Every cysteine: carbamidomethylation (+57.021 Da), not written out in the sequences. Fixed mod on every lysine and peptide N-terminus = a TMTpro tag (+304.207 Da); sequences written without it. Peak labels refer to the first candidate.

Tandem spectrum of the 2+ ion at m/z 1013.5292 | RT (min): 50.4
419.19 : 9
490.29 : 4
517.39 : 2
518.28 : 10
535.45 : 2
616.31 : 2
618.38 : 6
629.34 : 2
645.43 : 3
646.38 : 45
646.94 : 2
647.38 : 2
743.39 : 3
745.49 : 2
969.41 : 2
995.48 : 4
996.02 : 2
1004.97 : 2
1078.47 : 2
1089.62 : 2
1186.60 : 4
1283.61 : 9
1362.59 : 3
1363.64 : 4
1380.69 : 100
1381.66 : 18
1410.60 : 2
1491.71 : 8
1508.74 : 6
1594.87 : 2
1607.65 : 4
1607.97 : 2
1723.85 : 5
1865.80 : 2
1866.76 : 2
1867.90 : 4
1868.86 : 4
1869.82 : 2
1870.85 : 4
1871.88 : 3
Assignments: 616.31 y(6) | 1186.60 y(11) | 1283.61 y(12) | 1380.69 y(13) | 1508.74 y(14) | 1607.65 y(15) | 419.19 b(1) | 518.28 b(2) | 646.38 b(3) | 743.39 b(4) | 1410.60 b(10) | 1594.87 b(12) | 1723.85 b(13) | 1362.59 y(13)-H2O | 1363.64 y(13)-NH3 | 1491.71 y(14)-NH3 | 629.34 b(3)-NH3 | 490.29 a(2) | 618.38 a(3) | 1381.66 y(13) M+1
Peptide: NVQPPPSQEELAEGAR - 99%
Modifications: only the fixed ones | Molecular formula: C80[13C]7H141N23[15N]2O30 | Share of listed intensity explained: 83% | Bonds covered: 8 of 15 | Protein match: Tat pathway signal sequence domain protein (KY5_6312, A0A291QHP4) | Position in protein: 147-162 | Precursor neutral mass: 2025.044 Da | Residues whose order the peaks leave open: P6-E10, L11-A12, G14-R16

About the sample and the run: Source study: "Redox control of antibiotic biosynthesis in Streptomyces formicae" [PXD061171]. Sampled organism(s): Streptomyces formicae. The enzyme used for digestion was trypsin. These are CID spectra acquired on Orbitrap Eclipse. Fragment tolerance: 0.5 m/z.